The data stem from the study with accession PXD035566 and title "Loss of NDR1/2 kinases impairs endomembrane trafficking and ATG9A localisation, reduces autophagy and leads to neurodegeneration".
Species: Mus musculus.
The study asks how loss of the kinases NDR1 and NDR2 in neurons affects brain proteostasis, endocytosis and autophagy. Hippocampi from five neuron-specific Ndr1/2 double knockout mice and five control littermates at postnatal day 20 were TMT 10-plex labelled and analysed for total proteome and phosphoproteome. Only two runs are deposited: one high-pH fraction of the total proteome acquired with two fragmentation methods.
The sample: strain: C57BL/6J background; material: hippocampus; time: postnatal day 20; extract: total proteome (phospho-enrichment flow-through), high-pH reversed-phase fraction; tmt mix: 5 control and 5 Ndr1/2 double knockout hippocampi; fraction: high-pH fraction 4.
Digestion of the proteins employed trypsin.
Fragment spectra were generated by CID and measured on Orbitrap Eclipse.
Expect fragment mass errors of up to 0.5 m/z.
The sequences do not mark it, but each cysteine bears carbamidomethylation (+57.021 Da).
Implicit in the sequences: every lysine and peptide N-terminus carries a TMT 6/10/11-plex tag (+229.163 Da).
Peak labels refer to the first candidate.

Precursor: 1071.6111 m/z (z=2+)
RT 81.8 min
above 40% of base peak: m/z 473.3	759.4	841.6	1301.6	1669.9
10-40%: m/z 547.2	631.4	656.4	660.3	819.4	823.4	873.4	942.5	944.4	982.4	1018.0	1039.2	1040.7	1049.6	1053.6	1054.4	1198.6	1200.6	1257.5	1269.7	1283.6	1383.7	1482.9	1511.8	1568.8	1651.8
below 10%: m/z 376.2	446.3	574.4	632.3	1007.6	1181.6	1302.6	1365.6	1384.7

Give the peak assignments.
y_1 +K	376.2
y_2 +P	473.3
y_3 +T	574.4
y_4 +G	631.4
y_6 +PL	841.6
y_7 +T	942.5
y_9 +QQ	1198.6
y_10 +A	1269.7
y_11 +N	1383.7
y_12 +V	1482.9
b_2 +SE	446.3
b_3 +T	547.2
b_4 +L	660.3
b_5 +V	759.4
b_6 +N	873.4
b_7 +A	944.4
b_9 +QQ	1200.6
b_10 +T	1301.6
b_12 +PL	1511.8
b_13 +G	1568.8
b_14 +T	1669.9
y_6-H2O	823.4
y_9-NH3	1181.6
y_11-H2O	1365.6
b_10-H2O	1283.6
b_14-H2O	1651.8
b_10 isotope	1302.6
y_11 isotope	1384.7

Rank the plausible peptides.
1) SETLVNAQQTPLGTPK (99%)

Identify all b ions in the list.
b2, b3, b4, b5, b6, b7, b9, b10, b12, b13 and b14.